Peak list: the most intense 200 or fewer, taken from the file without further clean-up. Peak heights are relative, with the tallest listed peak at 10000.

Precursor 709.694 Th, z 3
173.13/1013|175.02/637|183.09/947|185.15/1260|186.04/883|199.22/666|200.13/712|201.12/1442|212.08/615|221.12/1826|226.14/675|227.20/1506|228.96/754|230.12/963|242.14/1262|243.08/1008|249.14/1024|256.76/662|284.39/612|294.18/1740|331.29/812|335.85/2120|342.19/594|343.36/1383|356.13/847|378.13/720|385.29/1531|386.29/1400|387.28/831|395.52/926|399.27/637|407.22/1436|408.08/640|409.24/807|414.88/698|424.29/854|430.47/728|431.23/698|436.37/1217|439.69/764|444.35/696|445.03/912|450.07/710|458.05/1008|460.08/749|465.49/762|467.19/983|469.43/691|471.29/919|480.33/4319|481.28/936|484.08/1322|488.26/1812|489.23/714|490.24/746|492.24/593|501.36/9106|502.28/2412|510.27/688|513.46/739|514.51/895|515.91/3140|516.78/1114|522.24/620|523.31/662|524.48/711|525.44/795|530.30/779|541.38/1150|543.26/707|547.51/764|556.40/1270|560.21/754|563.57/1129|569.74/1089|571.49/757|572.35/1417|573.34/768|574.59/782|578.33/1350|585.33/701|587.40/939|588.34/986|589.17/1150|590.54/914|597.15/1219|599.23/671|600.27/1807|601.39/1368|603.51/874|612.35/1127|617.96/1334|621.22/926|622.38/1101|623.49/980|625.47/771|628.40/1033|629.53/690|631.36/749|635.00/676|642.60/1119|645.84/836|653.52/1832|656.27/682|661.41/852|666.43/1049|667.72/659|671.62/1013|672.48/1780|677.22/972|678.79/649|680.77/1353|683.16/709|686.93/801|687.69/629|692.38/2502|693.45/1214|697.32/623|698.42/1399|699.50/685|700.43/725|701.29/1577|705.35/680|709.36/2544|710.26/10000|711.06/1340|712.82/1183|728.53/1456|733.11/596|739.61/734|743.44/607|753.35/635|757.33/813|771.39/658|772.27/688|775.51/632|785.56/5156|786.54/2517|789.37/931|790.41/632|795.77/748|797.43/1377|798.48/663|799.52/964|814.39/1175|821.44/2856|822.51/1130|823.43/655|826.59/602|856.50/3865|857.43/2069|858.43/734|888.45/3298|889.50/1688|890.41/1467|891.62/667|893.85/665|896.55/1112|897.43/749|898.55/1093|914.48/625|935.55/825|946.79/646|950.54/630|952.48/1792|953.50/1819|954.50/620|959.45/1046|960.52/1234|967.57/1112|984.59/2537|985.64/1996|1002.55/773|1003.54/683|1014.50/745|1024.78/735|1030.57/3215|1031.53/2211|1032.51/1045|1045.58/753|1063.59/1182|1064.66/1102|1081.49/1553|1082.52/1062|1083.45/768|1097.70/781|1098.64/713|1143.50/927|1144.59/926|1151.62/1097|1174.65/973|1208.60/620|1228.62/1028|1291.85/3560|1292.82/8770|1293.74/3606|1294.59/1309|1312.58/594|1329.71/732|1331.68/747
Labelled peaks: y4 = 501.36, y6 +QV = 728.53, y7 +G = 785.56, y8 +A = 856.50, y9 +Q = 984.59, y10 +L = 1097.70, y14(2+) = 743.44, b2 +PE = 227.20, b4 +WQ = 541.38, b6 +TM(ox) = 789.37, b7 +V = 888.45, b8 +A = 959.45, b8(2+) = 480.33, b9 +A = 1030.57, b9(2+) = 515.91, b10(2+) +L = 572.35, b13(2+) +QAG = 700.43, b4-18 = 523.31, b6-18 = 771.39, a2 = 199.22, a3 = 385.29, y4 M+1 = 502.28, y7 M+1 = 786.54, y8 M+1 = 857.43, b7 M+1 = 889.50, y9 M+1 = 985.64, b9 M+1 = 1031.53
Peptide candidates:
1. PEWQTM(ox)VAALQAGQVPTQR [0.99]
Modified residues: oxidation on M6
Calculated mass: 2126.0579 Da
Share of listed intensity explained: 24%
Taxon: Ruminiclostridium cellulolyticum
Neutral mass: 2126.060 Da
Peptide ends: one end was not made by the enzyme

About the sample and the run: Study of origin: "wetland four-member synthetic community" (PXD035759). A four-species synthetic wetland community (cellulolytic fermenter, sulfate reducer, hydrogenotrophic and acetoclastic methanogens) was grown on cellulose for 7 days, with or without daily sulfate addition, to study cross-feeding and the response to sulfate intrusion. Cleavage enzyme: trypsin. The measurements used LTQ Orbitrap Elite as the mass spectrometer and HCD for fragmentation. Fragment m/z values are accurate only to about 0.5.